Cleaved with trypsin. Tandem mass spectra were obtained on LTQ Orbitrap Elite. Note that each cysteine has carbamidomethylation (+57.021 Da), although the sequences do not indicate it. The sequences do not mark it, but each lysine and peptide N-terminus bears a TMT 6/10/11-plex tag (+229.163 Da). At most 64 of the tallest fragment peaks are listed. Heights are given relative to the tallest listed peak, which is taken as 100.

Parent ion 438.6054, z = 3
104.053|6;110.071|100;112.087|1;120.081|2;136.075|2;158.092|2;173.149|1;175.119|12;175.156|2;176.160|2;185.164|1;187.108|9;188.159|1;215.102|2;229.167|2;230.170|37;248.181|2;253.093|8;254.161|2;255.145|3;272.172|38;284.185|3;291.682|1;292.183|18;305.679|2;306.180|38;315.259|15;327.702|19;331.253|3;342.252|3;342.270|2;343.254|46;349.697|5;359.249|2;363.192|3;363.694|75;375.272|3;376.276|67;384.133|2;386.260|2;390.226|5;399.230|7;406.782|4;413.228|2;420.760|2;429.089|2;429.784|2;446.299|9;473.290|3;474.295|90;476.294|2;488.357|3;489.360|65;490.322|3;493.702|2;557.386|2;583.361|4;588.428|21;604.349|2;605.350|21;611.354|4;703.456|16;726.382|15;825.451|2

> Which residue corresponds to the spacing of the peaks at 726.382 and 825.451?
The peaks are 99.069 apart, matching valine (V) with residue mass 99.068.

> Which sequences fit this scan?
IMHDVIK
Probability: 99%

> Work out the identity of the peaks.
mz,ion
376.276,y1 +K
489.360,y2 +I
588.428,y3 +V
703.456,y4 +D
420.760,y5++ +H
343.254,b1 +I
474.295,b2 +M
611.354,b3 +H
306.180,b3++
726.382,b4 +D
363.694,b4++
825.451,b5 +V
413.228,b5++
359.249,y1-NH3
315.259,a1
446.299,a2
583.361,a3
187.108,internal-DV-CO
215.102,internal-DV
253.093,internal-HD
384.133,internal-MHD
104.053,immonium M
110.071,immonium H
230.170,cleaved tag

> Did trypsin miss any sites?
The peptide contains none.